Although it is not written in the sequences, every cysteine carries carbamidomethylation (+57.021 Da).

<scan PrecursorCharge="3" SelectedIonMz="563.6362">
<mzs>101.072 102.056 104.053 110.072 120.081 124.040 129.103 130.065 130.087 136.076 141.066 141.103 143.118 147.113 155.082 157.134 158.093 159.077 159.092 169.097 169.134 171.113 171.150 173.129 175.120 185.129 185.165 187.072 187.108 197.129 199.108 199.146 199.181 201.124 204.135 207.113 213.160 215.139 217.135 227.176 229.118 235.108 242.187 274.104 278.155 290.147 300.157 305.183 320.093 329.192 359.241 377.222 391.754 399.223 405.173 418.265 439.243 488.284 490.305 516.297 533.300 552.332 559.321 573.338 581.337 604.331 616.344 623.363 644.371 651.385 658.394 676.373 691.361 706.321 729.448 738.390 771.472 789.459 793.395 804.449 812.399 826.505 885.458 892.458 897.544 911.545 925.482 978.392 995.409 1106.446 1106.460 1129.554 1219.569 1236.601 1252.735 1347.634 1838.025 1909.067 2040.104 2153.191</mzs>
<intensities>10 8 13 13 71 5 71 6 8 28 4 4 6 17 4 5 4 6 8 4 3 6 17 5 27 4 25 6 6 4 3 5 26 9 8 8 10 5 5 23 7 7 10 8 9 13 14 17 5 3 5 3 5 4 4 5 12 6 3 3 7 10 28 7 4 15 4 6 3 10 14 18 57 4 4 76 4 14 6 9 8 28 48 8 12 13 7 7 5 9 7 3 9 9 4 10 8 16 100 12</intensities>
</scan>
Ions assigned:
ion	m/z
y1 +K	147.113
y2 +G	204.135
y3 +T	305.183
y4 +I	418.265
y5 +D	533.300
y6 +A	604.331
y7 +S	691.361
y8 +I	804.449
b4	439.243
b5 +I	552.332
b6 +A	623.363
b7 +D	738.390
b8 +F	885.458
y1-H2O	129.103
y1-NH3	130.087
y2-NH3	187.108
y4-NH3++	201.124
internal SAD	274.104
internal IAD	300.157
immonium F	120.081
Candidate peptides:
1. RPNAIADFISADITGK, probability 99%
Mods: none
Elemental formula: C74H121N21O24
Precursor error: -1.5 ppm
Explained intensity: 38%
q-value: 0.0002
Protein: Flagellar attachment zone protein 1 (FAZ1, Q585H6)
Position in protein: 168-183

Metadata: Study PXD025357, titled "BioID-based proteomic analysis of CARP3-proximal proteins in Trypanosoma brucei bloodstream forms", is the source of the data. The sample derives from Trypanosoma brucei. Conditions of this sample: material: cells; time: bloodstream form. The protease here was trypsin. Recorded on Q Exactive. The software merged each recognised isotope cluster into one peak at charge 1.